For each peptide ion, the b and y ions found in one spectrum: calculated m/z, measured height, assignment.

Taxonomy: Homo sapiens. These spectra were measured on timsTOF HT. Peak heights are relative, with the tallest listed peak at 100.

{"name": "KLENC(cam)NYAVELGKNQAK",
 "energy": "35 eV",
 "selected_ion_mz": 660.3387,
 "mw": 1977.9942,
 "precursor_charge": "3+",
 "ions": {"218.150": [100, "y2"], "379.730": [61, "y7++"], "460.251": [82, "y4"], "461.708": [79, "b7++"], "485.272": [50, "b4"], "588.346": [25, "y5"], "645.368": [41, "y6"], "758.452": [24, "y7"], "759.345": [52, "b6"], "887.495": [39, "y8"], "916.952": [60, "b16++"], "922.409": [29, "b7"], "925.957": [37, "y16++"], "986.563": [45, "y9"], "993.446": [38, "b8"], "1220.663": [18, "y11"]}}

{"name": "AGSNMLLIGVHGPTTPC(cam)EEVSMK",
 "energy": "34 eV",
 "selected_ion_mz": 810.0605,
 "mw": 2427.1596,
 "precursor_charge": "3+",
 "ions": {"330.141": [51, "b4"], "461.181": [68, "b5"], "490.215": [84, "y8++"], "574.265": [39, "b6"], "575.805": [48, "b12++"], "674.856": [44, "b14++"], "687.349": [51, "b7"], "800.433": [21, "b8"], "814.874": [100, "y15++"], "871.416": [47, "y16++"], "927.958": [41, "y17++"], "979.422": [65, "y8"], "984.500": [56, "y18++"], "1050.020": [26, "y19++"], "1076.014": [50, "b21++"], "1107.042": [41, "y20++"], "1141.534": [25, "b22++"], "1179.068": [53, "y22++"]}}

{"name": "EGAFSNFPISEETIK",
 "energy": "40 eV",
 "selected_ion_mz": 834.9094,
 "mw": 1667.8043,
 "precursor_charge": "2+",
 "ions": {"405.177": [100, "b4"], "492.209": [31, "b5"], "606.252": [41, "b6"], "619.330": [22, "y5"], "706.362": [62, "y6"], "753.320": [16, "b7"], "916.499": [35, "y8"], "1063.567": [32, "y9"], "1177.610": [30, "y10"], "1264.642": [29, "y11"]}}